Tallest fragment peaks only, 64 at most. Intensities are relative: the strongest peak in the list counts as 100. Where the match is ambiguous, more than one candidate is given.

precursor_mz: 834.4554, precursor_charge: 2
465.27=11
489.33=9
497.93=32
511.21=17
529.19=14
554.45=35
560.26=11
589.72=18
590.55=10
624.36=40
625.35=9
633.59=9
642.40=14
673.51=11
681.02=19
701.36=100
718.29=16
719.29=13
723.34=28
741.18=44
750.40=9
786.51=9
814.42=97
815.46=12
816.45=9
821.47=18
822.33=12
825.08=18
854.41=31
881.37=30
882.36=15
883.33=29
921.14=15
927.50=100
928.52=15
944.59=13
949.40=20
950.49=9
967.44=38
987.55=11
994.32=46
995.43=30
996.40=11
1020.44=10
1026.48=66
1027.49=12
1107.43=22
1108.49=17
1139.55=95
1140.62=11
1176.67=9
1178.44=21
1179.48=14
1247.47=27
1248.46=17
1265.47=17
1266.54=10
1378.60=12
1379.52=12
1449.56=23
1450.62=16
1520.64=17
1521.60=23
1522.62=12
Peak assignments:
701.36 → y(5)
814.42 → y(6) +L
927.50 → y(7) +L
1026.48 → y(8) +V
1139.55 → y(9) +L
529.19 → b(6)
642.40 → b(7) +L
854.41 → b(9) +VL
967.44 → b(10) +L
1521.60 → b(14)
511.21 → b(6)-H2O
723.34 → b(8)-H2O
949.40 → b(10)-H2O
741.18 → b(8) or y(13)++
815.46 → y(6) 13C
928.52 → y(7) 13C
950.49 → b(10)-H2O 13C
1027.49 → y(8) 13C
1140.62 → y(9) 13C
1522.62 → b(14) 13C
Candidate: EGADGVLVLLPFYFK (prob. 90%)
Elemental formula: C82H122N16O21
Theoretical neutral mass: 1666.8970 Da
Precursor error: -0.5 ppm
Share of listed intensity explained: 50%
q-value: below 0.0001
Taxon: Bemisia tabaci

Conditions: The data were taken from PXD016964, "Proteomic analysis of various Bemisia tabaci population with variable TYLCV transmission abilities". Taxon: Bemisia tabaci. Conditions of this sample: material: whole adult insects; medium: cotton seedlings. Digestion enzyme: trypsin. What were the spectra measured on? LTQ Orbitrap Velos. Expect fragment mass errors of up to 0.5 m/z.